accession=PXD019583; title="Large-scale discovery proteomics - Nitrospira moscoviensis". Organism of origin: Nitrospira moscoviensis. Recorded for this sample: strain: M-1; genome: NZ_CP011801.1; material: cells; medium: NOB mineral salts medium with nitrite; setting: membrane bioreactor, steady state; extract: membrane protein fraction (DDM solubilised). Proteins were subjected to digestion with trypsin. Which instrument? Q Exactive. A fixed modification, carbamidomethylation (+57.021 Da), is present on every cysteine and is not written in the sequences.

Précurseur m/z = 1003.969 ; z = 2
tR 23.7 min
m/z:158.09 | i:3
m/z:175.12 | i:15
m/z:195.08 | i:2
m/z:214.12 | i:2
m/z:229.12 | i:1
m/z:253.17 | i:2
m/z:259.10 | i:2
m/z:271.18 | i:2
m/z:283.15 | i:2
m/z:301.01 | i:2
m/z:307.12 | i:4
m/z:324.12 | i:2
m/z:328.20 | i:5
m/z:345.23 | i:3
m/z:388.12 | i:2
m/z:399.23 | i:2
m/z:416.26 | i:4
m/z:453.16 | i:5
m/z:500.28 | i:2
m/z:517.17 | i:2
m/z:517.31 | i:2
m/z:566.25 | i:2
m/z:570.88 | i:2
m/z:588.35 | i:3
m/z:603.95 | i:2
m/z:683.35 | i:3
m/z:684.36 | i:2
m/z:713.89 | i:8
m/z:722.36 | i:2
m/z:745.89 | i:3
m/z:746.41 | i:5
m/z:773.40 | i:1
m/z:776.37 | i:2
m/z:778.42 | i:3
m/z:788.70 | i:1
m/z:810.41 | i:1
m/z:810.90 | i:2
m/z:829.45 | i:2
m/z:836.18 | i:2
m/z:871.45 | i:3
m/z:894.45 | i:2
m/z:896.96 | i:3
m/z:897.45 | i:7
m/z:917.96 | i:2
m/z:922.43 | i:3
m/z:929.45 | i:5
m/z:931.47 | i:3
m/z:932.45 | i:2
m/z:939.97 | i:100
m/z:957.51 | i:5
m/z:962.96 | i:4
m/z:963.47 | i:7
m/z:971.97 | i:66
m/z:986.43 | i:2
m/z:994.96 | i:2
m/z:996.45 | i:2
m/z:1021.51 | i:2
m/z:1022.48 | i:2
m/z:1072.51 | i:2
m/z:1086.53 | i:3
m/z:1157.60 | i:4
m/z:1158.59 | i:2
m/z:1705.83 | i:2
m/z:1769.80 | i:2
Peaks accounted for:
m/z 175.12: y1
m/z 345.23: y3
m/z 416.26: y4
m/z 517.31: y5
m/z 588.35: y6
m/z 746.41: y8
m/z 1021.51: y10
m/z 745.89: y14²⁺
m/z 810.41: y15²⁺
m/z 388.12: b3
m/z 517.17: b4
m/z 986.43: b8
m/z 158.09: y1-NH3
m/z 271.18: y2-NH3
m/z 328.20: y3-NH3
m/z 399.23: y4-NH3
m/z 500.28: y5-NH3
m/z 713.89: y14-CH4SO²⁺
m/z 778.42: y15-CH4SO²⁺
m/z 195.08: b2-CH4SO
m/z 324.12: b3-CH4SO
m/z 453.16: b4-CH4SO
m/z 566.25: b5-CH4SO
m/z 922.43: b8-CH4SO
m/z 971.97: parent-CH4SO²⁺
m/z 994.96: parent-H2O²⁺
Potential peptides:
1) [-17.0265]-QM[+15.9949]EEIRAEQM[+15.9949]ASATAGLR (confidence 99%)
Molecular formula: C80H135N25O31S2 | Calculated mass: 2005.9197 Da | Cleavages seen: 9 of 17 | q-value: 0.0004 | Species: Nitrospira moscoviensis | Measured neutral mass: 2005.923 Da | Order not shown by the fragments: Q1-E3, I5-E8, Q9-M10, A11-S12, G16-L17